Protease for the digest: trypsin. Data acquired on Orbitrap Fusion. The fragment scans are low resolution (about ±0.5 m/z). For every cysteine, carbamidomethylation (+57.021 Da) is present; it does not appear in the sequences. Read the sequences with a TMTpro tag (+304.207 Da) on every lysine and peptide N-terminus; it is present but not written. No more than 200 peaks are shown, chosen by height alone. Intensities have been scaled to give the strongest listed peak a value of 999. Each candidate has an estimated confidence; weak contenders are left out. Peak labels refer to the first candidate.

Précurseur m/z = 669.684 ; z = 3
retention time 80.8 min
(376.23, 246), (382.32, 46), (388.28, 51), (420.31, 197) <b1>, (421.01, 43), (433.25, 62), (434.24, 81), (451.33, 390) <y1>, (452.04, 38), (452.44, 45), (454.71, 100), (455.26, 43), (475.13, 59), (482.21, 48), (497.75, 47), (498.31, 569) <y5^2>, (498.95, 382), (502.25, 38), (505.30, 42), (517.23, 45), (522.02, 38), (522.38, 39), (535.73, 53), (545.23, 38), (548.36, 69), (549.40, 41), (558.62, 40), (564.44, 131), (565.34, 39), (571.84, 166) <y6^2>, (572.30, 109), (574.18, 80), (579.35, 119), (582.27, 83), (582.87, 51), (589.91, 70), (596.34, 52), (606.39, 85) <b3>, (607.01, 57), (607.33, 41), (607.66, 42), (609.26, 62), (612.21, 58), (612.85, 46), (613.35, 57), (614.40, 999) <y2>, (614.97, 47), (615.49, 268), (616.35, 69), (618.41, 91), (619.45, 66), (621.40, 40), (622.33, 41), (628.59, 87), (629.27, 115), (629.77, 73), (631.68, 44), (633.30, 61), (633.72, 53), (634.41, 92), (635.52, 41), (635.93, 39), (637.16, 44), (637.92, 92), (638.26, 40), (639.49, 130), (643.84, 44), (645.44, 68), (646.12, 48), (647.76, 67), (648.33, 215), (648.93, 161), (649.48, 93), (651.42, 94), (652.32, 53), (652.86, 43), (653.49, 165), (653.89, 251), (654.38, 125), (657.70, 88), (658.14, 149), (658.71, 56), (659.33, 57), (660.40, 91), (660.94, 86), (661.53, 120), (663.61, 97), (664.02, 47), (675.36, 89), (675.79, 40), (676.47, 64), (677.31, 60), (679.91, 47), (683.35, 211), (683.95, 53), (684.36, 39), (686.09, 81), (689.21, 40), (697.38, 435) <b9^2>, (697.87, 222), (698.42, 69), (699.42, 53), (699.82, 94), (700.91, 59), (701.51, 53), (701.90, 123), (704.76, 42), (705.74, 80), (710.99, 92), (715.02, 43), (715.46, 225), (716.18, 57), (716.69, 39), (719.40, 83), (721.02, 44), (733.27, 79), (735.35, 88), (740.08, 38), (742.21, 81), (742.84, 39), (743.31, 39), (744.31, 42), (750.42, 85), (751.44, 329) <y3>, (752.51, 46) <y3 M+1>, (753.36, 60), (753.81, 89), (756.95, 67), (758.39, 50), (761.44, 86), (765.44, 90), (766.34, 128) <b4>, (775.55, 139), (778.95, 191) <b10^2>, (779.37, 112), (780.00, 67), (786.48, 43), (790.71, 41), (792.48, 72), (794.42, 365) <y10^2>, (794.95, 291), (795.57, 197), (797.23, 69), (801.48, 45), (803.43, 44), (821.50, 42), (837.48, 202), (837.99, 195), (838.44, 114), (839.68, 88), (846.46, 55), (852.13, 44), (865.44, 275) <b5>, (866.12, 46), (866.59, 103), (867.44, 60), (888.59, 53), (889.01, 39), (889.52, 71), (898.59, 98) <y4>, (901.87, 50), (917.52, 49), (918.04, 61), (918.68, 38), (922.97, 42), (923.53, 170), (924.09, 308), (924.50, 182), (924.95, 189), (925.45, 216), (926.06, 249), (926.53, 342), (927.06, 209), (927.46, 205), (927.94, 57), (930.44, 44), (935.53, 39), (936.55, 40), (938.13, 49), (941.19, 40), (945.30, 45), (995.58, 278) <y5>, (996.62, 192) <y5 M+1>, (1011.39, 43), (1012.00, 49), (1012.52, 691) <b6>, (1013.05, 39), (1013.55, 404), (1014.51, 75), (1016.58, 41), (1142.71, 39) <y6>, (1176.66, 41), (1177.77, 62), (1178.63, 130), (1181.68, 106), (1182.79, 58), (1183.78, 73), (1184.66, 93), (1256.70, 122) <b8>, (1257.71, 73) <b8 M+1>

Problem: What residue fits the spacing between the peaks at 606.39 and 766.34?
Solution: The distance between the peaks is 159.95, which fits the residue mass of cysteine (C) with carbamidomethylation, 160.03.

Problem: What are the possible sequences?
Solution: DGECVFPFHYK (confidence 99%)

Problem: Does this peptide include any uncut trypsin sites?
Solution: Missed sites: 0.

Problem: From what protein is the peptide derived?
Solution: Binder of sperm protein homolog 1 (A0A5F8AV76), residues 53 to 63; number of other genes with the same peptide: 1.

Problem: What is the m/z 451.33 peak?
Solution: The ion y1 accounts for m/z 451.33: the last residue (K), charge 1+.